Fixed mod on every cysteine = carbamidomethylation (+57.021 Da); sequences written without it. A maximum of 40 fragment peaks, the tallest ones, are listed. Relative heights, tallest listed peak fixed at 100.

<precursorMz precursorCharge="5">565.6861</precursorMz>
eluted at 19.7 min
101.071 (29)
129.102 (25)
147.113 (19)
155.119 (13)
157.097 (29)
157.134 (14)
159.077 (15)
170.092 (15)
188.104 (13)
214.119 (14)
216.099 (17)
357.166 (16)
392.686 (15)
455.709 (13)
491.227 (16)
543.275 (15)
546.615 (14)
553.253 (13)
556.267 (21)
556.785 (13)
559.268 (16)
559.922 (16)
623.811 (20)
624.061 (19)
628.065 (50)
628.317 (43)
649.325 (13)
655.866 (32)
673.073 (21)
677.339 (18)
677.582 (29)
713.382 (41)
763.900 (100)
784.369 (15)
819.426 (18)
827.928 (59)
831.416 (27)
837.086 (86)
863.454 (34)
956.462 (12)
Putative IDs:
1. VGGTPSREQDAAQTDGLRTTTSYQRK selected as M+1, probability 90%
PTMs: none | Formula: C115H191N39O44 | Theoretical neutral mass: 2822.3907 Da | Share of listed intensity explained: 51% | Bonds covered: 9 of 25 | From protein: Synaptopodin-2 (SYNPO2, Q9UMS6) | Protein's organism: Homo sapiens | Neutral mass: 2823.394 Da (M+1 peak)
Fragment annotation:
ion	m/z
imm(Q)	101.07
a(2)	129.10
y(1)	147.11
b(2)	157.10
int GT	159.08
b(3)	214.12
int GGT	216.10
y(11)(2+)	655.87
y(12)(2+)	713.38
y(13)(2+)	763.90
y(14)-NH3(2+)	819.43
y(14)(2+)	827.93
y(22)(3+)	837.09
y(15)(2+)	863.45

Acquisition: Sample species: Homo sapiens. Proteolysis: trypsin. Precursor fragmentation: HCD.